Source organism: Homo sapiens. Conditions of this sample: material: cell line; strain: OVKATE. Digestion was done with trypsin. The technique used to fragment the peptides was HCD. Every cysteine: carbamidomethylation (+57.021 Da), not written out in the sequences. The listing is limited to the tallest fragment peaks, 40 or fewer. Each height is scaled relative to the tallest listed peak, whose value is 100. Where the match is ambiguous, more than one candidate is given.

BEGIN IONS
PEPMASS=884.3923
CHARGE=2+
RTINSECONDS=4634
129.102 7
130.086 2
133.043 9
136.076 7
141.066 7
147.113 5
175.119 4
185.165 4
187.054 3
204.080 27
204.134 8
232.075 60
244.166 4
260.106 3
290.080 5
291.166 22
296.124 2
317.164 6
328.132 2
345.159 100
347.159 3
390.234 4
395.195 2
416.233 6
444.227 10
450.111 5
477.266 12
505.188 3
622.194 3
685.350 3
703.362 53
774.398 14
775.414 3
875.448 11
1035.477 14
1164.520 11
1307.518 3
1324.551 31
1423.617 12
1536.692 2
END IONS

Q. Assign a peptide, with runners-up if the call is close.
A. CALVCECTAPESVSGK
Est. probability: 0.99

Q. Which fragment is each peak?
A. 147.113: y1 | 204.134: y2 | 291.166: y3 | 390.234: y4 | 477.266: y5 | 703.362: y7 | 774.398: y8 | 875.448: y9 | 1035.477: y10 | 1164.520: y11 | 1324.551: y12 | 1423.617: y13 | 1536.692: y14 | 232.075: b2 | 345.159: b3 | 444.227: b4 | 129.102: y1-H2O | 130.086: y1-NH3 | 685.350: y7-H2O | 1307.518: y12-NH3 | 133.043: a1 | 204.080: a2 | 317.164: a3 | 416.233: a4 | 260.106: internal-VC | 290.080: internal-CE | 450.111: internal-CEC

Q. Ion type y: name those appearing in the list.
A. y1, y2, y3, y4, y5, y7, y8, y9, y10, y11, y12, y13 and y14.

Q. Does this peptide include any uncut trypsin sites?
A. No missed cleavages.